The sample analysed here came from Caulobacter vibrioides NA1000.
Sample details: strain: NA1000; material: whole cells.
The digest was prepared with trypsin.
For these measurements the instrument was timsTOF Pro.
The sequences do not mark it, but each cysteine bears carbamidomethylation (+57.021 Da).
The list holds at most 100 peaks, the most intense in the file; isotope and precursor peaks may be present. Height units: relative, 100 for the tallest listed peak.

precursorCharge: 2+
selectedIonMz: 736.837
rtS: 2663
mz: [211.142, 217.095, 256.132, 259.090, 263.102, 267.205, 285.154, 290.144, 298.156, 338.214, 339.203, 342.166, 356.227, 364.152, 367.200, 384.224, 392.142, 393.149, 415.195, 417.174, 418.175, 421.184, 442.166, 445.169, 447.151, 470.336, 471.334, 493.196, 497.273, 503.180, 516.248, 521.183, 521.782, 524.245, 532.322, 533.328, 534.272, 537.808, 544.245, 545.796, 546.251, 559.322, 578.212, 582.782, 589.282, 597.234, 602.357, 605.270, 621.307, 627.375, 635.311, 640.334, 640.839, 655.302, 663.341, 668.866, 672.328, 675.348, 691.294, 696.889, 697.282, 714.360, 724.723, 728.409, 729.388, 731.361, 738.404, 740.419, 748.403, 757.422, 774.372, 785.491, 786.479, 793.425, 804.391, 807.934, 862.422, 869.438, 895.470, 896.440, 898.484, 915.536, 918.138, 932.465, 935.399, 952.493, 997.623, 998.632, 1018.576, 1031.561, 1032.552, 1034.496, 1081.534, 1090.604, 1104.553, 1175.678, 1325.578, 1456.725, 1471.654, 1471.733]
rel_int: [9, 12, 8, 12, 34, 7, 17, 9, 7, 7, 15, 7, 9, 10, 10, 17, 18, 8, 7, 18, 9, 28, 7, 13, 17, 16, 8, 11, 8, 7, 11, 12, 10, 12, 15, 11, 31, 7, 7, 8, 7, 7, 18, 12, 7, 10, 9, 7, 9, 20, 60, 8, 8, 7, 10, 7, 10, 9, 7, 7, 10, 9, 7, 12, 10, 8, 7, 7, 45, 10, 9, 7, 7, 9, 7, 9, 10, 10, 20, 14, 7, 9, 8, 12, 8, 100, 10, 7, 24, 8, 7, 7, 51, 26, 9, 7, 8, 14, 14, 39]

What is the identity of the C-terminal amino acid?
It is arginine (R).

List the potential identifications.
FDEEGFLTLMDR
Est. probability: 99%

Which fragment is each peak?
| m/z | ion |
|---|---|
| 290.144 | y2+ |
| 421.184 | y3+ |
| 534.272 | y4+ |
| 635.311 | y5+ |
| 748.403 | y6+ |
| 895.470 | y7+ |
| 952.493 | y8+ |
| 1081.534 | y9+ |
| 1325.578 | y11+ |
| 263.102 | b2+ |
| 392.142 | b3+ |
| 521.183 | b4+ |
| 578.212 | b5+ |
| 731.361 | y6-NH3+ |
| 503.180 | b4-H2O+ |
| 1034.496 | b9-H2O+ |
| 364.152 | a3+ |
| 493.196 | a4+ |
| 393.149 | b3+ isotope |

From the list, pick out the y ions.
y2, y3, y4, y5, y6, y7, y8, y9 and y11.

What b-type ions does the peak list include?
b2, b3, b4 and b5.